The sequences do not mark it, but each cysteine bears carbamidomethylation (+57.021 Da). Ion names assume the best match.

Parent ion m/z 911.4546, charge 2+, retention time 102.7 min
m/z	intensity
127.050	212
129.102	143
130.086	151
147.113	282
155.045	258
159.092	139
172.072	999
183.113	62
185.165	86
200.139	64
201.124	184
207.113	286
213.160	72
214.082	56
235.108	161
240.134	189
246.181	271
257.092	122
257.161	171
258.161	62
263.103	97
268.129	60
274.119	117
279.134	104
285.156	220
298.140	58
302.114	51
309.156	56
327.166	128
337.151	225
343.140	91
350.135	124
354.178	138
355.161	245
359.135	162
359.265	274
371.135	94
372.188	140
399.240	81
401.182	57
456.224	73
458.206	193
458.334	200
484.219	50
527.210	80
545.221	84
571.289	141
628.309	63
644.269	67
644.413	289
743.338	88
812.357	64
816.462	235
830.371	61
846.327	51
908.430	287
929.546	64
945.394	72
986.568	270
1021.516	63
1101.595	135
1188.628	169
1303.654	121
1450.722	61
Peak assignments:
129.102  y1-H2O
130.086  y1-NH3
147.113  y1
155.045  b2-NH3
159.092  imm. W
172.072  b2
183.113  IS-H2O internal
185.165  VI-CO internal
201.124  IS internal
207.113  SF-CO internal
213.160  VI internal
235.108  SF internal
246.181  y2
257.161  a3
263.103  FD internal
268.129  b3-NH3
274.119  DW-CO internal
285.156  b3
302.114  DW internal
350.135  SFD internal
354.178  b4-H2O
355.161  b4-NH3
359.135  GDW internal
359.265  y3
372.188  b4
399.240  WVI internal
401.182  DWV internal
458.206  GDWV internal
458.334  y4
644.413  y5
816.462  y7
929.546  y8
986.568  y9
1101.595  y10
1188.628  y11
1303.654  y12
1450.722  y13
Suggested sequence: GNISFDSN[Deamidated]GIGDWVIVK (high)
Molecular formula: C82H124N20O27
Explained intensity: 71%
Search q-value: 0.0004
Taxon: Staphylococcus aureus
Neutral mass: 1820.895 Da
Order not fixed by the main ion series: G1-N2, G11-D12

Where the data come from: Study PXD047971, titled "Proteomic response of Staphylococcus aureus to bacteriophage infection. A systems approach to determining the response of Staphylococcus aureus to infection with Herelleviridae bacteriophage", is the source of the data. organism=Staphylococcus aureus. Sample details: strain: SA191REV (sequence type 239); material: cells; medium: LB. Digested with trypsin. The measurements were made on Q Exactive HF.